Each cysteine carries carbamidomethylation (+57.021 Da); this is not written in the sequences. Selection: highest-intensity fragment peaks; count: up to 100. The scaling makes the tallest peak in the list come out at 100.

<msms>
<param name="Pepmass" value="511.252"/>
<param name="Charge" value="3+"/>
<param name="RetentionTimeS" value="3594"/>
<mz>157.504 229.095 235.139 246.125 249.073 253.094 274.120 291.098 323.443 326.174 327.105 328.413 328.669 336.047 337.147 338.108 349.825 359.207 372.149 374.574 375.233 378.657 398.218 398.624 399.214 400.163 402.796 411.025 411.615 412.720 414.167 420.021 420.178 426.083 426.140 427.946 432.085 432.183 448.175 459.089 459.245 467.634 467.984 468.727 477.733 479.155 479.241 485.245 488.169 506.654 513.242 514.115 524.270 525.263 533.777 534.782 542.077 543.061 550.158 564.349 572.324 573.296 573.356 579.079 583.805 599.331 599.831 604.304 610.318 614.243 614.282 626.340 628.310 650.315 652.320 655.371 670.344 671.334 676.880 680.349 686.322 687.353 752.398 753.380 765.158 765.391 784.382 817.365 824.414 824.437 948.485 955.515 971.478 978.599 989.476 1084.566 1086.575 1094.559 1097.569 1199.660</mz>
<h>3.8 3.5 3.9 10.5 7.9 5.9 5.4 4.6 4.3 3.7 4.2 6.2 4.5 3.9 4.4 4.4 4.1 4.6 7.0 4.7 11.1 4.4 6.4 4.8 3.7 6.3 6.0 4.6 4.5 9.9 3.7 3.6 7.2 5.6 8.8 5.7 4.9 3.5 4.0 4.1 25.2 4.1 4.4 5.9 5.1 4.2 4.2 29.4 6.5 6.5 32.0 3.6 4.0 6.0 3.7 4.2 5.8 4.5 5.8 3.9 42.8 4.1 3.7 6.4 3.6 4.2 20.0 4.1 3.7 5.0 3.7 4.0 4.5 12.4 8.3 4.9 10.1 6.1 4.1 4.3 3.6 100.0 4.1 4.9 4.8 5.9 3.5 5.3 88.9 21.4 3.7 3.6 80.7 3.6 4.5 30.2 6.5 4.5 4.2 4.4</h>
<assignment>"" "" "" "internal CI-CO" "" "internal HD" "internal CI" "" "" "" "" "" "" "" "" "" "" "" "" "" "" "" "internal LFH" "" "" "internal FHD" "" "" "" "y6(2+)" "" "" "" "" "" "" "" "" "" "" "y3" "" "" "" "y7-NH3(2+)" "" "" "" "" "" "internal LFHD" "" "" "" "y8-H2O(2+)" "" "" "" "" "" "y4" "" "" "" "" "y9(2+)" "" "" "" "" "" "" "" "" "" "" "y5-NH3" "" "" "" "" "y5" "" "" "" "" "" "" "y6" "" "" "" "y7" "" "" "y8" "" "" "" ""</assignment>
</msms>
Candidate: SSCILFHDLFHR (confidence 0.99)
Modified residues: only the fixed ones
Elemental formula: C69H102N20O18S
Cleavages seen: 7 of 11
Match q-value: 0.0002
Order not fixed by the main ion series: S1-C3, F10-R12

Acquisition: Proteins were digested with trypsin. Instrument for these spectra: timsTOF Pro.